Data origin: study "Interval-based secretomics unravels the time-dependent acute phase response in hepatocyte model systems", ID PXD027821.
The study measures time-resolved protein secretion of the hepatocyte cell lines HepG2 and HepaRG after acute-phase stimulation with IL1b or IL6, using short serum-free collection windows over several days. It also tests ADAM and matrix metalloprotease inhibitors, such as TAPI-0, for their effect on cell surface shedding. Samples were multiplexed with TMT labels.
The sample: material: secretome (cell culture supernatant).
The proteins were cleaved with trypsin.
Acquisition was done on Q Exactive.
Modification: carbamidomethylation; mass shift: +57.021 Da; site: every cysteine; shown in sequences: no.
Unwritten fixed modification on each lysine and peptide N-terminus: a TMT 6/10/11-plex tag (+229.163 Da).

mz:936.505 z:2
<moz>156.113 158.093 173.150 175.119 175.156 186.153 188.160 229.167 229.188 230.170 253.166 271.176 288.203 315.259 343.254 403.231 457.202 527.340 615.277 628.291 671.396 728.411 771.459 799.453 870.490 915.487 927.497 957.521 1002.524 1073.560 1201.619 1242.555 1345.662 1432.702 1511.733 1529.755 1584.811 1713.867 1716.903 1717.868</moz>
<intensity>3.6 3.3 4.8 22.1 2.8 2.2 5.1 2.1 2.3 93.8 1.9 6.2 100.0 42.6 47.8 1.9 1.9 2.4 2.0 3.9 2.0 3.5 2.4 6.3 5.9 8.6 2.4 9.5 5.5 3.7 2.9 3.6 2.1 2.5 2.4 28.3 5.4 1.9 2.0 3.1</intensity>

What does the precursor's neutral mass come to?
Mass (neutral) 1870.995 Da, computed as (m/z − 1.00728) × 2.

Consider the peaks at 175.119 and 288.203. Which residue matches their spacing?
The gap equals 113.084 and corresponds to leucine or isoleucine (L/I), which has a residue mass of 113.084.

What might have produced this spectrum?
1) LPSGSGAASPTGSAVDIR, 99%

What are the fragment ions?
[(158.09, "y1-NH3"), (175.12, "y1"), (230.17, "whole tag"), (271.18, "y2-NH3"), (288.20, "y2"), (315.26, "a1"), (343.25, "b1"), (403.23, "y3"), (457.20, "PSGSGA internal"), (527.34, "b3"), (671.40, "b5"), (728.41, "b6"), (771.46, "a7"), (799.45, "b7"), (870.49, "b8"), (915.49, "y9"), (927.50, "prec-H2O^2"), (957.52, "b9"), (1002.52, "y10"), (1073.56, "y11"), (1201.62, "y13"), (1345.66, "y15"), (1432.70, "y16"), (1511.73, "y17-H2O"), (1529.76, "y17"), (1584.81, "b16")]

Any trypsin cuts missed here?
Missed sites: 0.

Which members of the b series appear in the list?
b1, b3, b5, b6, b7, b8, b9 and b16.

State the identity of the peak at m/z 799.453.
At m/z 799.453 the ion is b7, which denotes the first 7 residues (LPSGSGA), charge 1+.

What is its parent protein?
Neuroblast differentiation-associated protein AHNAK (AHNAK, Q09666), residues 208 to 225.